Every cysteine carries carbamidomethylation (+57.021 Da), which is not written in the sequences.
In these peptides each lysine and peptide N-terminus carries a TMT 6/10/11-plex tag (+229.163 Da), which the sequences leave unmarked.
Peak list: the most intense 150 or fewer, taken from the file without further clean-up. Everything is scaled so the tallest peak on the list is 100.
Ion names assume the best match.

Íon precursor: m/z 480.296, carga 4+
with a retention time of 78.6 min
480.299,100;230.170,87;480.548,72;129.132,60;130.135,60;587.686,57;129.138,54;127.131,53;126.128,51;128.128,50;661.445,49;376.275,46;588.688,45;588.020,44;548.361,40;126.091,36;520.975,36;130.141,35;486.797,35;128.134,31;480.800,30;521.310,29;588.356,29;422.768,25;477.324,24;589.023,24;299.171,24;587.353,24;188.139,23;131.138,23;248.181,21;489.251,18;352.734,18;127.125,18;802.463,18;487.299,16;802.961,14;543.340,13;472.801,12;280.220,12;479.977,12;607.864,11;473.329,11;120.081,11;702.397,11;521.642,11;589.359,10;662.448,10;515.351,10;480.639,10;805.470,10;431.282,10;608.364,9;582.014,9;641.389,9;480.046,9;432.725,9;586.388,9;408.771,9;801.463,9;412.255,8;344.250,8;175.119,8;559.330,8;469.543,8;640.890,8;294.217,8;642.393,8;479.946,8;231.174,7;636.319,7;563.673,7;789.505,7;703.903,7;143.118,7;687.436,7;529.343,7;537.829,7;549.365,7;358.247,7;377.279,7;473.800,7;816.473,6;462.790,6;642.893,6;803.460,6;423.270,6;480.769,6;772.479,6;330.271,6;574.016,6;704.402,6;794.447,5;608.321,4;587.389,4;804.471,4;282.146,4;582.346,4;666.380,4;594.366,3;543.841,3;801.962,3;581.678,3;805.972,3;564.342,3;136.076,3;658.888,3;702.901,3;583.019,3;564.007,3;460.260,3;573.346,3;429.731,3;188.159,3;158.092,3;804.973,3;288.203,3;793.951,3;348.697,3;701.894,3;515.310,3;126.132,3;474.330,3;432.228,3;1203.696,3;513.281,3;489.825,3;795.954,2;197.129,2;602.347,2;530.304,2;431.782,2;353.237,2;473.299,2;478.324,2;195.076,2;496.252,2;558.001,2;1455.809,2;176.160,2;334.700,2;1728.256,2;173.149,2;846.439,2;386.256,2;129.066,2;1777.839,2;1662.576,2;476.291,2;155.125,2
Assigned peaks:
- 376.275: y1
- 352.734: y4 2+
- 537.829: y7 2+
- 1203.696: y8
- 602.347: y8 2+
- 666.380: y9 2+
- 294.217: b1 2+
- 358.247: b2 2+
- 422.768: b3 2+
- 486.797: b4 2+
- 543.340: b5 2+
- 607.864: b6 2+
- 515.351: y2-NH3
- 586.388: y3-NH3
- 687.436: y4-NH3
- 816.473: y5-NH3
- 480.299: precursor 4+
- 230.170: cleaved tag
- 126.128: reporter
- 126.132: reporter
- 127.125: reporter
- 127.131: reporter
- 128.128: reporter
- 128.134: reporter
- 129.132: reporter
- 129.138: reporter
- 130.135: reporter
- 130.141: reporter
- 131.138: reporter
- 231.174: cleaved tag isotope
- 353.237: y4 2+ isotope
- 377.279: y1 isotope
- 423.270: b3 2+ isotope
- 480.548: precursor 4+ isotope
- 480.800: precursor 4+ 2nd isotope
- 487.299: b4 2+ isotope
- 543.841: b5 2+ isotope
- 587.389: y3-NH3 isotope
- 608.364: b6 2+ isotope
Sequence: KQEQLETARK - 99%
Molecular formula: C75[13C]12H151N20[15N]3O24
Intensity explained: 49%
Bonds covered: 7 of 9
Protein: Glycerol-3-phosphate dehydrogenase, mitochondrial (GPD2, P43304)
Protein's organism: Homo sapiens
Residues whose order the peaks leave open: T7-R9

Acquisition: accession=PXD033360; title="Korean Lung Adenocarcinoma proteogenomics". The sample material stems from Homo sapiens. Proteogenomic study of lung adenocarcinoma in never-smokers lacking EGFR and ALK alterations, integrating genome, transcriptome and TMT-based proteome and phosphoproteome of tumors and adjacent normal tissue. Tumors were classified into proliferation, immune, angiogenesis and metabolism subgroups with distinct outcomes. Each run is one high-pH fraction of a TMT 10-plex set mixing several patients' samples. Experimental condition: material: lung tissue; clinical group: never-smoker lung adenocarcinoma without EGFR or ALK alteration; extract: tryptic peptides, high-pH reversed-phase fraction, global proteome; fraction: 4. Protease for the digest: trypsin. Spectra were acquired by HCD fragmentation; the instrument was Q Exactive.